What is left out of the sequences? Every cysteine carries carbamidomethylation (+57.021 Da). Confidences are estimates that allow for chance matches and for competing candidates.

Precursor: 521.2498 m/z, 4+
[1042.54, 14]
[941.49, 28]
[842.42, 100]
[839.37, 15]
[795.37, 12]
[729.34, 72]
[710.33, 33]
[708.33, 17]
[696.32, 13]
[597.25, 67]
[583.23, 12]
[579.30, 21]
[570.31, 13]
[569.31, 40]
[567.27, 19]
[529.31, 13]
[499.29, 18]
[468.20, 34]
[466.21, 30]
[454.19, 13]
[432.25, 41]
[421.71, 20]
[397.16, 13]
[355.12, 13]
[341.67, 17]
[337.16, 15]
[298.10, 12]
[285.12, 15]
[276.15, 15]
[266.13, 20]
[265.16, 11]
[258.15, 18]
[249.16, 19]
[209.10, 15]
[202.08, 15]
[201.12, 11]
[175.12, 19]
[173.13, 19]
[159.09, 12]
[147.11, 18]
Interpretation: MGAHAEIESNTVICHGVEK
Match confidence: 99%
Stretches of unproven order: M1-H4, S9-N10, C14-H15, G16-V17
Peak assignments: [(147.11, "y1"), (173.13, "TV-28 internal"), (201.12, "TV internal"), (202.08, "SN internal"), (209.10, "AH internal"), (258.15, "y2-18"), (266.13, "GAH internal"), (276.15, "y2"), (298.10, "CH internal"), (337.16, "GAHA internal"), (355.12, "CHG internal"), (397.16, "b4"), (421.71, "y7^2"), (432.25, "y4"), (454.19, "CHGV internal"), (468.20, "b5"), (597.25, "b6"), (710.33, "b7"), (729.34, "y6"), (839.37, "b8"), (842.42, "y7"), (941.49, "y8"), (1042.54, "y9")]

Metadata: Protease: trypsin. Data were collected with HCD fragmentation on Q Exactive.